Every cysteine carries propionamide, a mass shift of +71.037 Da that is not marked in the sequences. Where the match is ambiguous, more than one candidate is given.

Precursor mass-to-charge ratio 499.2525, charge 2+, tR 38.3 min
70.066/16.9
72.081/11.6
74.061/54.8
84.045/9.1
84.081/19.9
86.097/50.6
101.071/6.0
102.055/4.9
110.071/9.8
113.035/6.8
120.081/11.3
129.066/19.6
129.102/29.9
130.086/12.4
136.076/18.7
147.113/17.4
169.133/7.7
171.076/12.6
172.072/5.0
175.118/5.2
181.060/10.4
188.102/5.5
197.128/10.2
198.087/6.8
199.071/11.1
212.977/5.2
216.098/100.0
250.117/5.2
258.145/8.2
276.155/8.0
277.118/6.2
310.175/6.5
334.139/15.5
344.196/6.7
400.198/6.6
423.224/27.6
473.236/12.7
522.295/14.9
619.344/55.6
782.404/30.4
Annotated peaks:
147.113: y1 +K
276.155: y2 +E
423.224: y3 +F
522.295: y4 +V
619.344: y5 +P
310.175: y5 2+
782.404: y6 +Y
216.098: b2 +TN
129.102: y1-H2O
130.086: y1-NH3
258.145: y2-H2O
198.087: b2-H2O
199.071: b2-NH3
74.061: a1
188.102: a2
169.133: PV-CO internal
197.128: PV internal
277.118: FE internal
344.196: PVF internal
473.236: PVFE internal
70.066: imm. P
72.081: imm. V
84.045: imm. E-H2O
84.081: imm. K-NH3
102.055: imm. E
120.081: imm. F
136.076: imm. Y
Proposed sequence: TNYPVFEK 99%
Mods: none | Chemical formula: C47H68N10O14 | Theoretical neutral mass: 996.4916 Da | Backbone bonds with an ion: 6 of 7 | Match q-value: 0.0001 | Source protein: Small ribosomal subunit protein uS15m (MRPS15, P82913) | Precursor neutral mass: 996.490 Da | Stretches of unproven order: T1-N2

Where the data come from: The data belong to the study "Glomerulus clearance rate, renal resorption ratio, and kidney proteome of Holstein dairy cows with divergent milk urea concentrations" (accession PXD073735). The origin of the sample is Bos taurus. Recorded for this sample: strain: German Holstein; material: kidney cortex and medulla; medium: total mixed ration, 15% crude protein. Enzyme: trypsin. Spectrometer: Q Exactive HF.